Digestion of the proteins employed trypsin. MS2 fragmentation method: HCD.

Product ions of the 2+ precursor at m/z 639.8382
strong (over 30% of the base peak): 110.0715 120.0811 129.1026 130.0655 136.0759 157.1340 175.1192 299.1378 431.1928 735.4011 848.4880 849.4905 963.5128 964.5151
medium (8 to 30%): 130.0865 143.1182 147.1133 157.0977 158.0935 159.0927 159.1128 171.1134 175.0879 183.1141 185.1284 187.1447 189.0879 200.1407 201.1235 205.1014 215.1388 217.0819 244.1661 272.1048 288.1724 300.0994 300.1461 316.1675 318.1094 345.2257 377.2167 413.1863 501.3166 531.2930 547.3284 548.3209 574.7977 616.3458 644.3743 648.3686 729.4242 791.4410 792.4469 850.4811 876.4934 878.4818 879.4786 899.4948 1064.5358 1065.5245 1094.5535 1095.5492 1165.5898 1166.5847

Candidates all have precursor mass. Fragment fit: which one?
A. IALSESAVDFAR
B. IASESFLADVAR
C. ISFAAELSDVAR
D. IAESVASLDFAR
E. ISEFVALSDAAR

B. In terms of matched b and y ions, the counts are 4 for A, 9 for B, 4 for C, 5 for D and 3 for E.

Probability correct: 0.99
Marked peaks:
m/z 120.0811: F immonium
m/z 175.1192: y1
m/z 157.1340: a2
m/z 185.1284: b2
m/z 878.4818: y8
m/z 644.3743: y6
m/z 531.2930: y5
m/z 1094.5535: y10
m/z 244.1661: a3
m/z 345.2257: y3
m/z 1165.5898: y11
m/z 158.0935: y1-NH3
m/z 791.4410: y7